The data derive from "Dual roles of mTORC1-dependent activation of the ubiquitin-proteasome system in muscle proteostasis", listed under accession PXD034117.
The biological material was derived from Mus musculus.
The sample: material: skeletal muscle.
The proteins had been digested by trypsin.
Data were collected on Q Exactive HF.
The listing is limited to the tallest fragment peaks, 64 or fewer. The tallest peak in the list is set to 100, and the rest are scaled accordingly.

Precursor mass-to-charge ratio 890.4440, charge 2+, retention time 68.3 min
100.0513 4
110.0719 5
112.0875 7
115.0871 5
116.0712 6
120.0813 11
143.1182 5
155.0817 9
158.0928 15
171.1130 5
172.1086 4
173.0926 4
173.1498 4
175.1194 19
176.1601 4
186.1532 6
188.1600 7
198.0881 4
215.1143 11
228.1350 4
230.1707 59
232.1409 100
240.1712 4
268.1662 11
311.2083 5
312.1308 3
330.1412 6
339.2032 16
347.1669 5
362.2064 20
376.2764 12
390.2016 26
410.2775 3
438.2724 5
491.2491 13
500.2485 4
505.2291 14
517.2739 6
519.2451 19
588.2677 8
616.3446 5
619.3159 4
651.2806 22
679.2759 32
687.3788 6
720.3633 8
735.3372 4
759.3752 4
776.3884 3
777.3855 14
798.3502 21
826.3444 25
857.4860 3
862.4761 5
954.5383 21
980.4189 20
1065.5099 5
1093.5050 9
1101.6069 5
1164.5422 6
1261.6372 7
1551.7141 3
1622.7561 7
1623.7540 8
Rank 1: [TMT6plex]-C[Carbamidomethyl]EC[Carbamidomethyl]FPGLAVGLDGR
How sure: 99%
Other candidates: none close
Mods: a TMT 6/10/11-plex tag on the N-terminus, carbamidomethylation on C1 and carbamidomethylation on C3
Theoretical neutral mass: 1778.8647 Da
Precursor error: +4.9 ppm
Matched intensity: 78%
Bond coverage: 12 of 13
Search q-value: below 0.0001
Protein match: Fibrillin-1 (Fbn1, Q61554)
Location: 639-652
Taxon: Mus musculus
Neutral mass: 1778.873 Da
Order not fixed by the main ion series: G10-L11
Annotated peaks:
m/z 112.09: Imm-R-NH3
m/z 120.08: Imm-F
m/z 143.12: GL-CO internal
m/z 155.08: PG internal
m/z 158.09: y(1)-NH3
m/z 171.11: GL internal
m/z 175.12: y(1)
m/z 215.11: y(2)-NH3
m/z 228.14: AVG internal
m/z 230.17: whole tag
m/z 232.14: y(2)
m/z 268.17: PGL internal
m/z 330.14: y(3)-NH3
m/z 339.20: PGLA internal
m/z 347.17: y(3)
m/z 362.21: a(1)
m/z 390.20: b(1)
m/z 438.27: PGLAV internal
m/z 491.25: a(2)
m/z 500.25: y(5)-NH3
m/z 517.27: y(5)
m/z 519.25: b(2)
m/z 616.34: y(6)
m/z 651.28: a(3)
m/z 679.28: b(3)
m/z 687.38: y(7)
m/z 798.35: a(4)
m/z 826.34: b(4)
m/z 857.49: y(9)
m/z 954.54: y(10)
m/z 980.42: b(6)
m/z 1065.51: a(7)
m/z 1093.51: b(7)
m/z 1101.61: y(11)
m/z 1164.54: b(8)
m/z 1261.64: y(12)